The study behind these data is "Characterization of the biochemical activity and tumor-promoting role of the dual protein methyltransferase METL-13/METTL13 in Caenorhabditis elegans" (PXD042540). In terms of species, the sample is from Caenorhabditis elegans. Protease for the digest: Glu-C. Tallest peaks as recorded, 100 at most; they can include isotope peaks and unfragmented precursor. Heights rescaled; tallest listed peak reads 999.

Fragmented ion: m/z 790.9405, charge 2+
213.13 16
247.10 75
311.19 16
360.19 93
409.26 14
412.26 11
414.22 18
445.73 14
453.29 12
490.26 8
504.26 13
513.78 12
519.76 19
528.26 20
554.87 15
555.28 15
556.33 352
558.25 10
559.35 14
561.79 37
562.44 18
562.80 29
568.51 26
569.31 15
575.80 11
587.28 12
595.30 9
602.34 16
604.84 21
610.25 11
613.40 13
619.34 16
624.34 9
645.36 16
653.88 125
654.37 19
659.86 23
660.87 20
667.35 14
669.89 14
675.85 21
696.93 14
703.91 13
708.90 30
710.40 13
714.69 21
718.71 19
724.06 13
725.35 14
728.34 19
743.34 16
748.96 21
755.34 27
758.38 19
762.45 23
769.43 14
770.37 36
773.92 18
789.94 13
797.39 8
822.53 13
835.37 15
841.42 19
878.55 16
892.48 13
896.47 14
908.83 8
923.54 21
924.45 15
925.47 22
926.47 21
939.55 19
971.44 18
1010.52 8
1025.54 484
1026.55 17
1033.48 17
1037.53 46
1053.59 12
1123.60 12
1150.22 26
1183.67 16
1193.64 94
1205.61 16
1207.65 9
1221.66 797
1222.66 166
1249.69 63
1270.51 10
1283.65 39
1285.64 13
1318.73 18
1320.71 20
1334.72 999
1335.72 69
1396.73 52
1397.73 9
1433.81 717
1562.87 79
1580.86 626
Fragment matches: y5 (556.33), y8 (939.55), y9 (1053.59), y11 (1283.65), y12 (1396.73), b5 (528.26), b7 (770.37), b9 (1025.54), b10^2 (561.79), b11 (1221.66), b12 (1334.72), b13 (1433.81), y10-18^2 (575.80), b9-18^2 (504.26), b11-18^2 (602.34), b13-17^2 (708.90), precursor (1580.86), b9 M+1 (1026.55), b11 M+1 (1222.66), b12 M+1 (1335.72), y12 M+1 (1397.73)
Sequence: ALLDDNQRVPVIVE
Estimated probability: 99%
Chemical formula: C69H117N19O23; Monoisotopic mass: 1579.8570 Da; From protein: Homeobox protein cut-like (CELE_Y56A3A.7, A7DTF5); Protein positions: 251-264; Order not shown by the fragments: A1-L2, R8-V9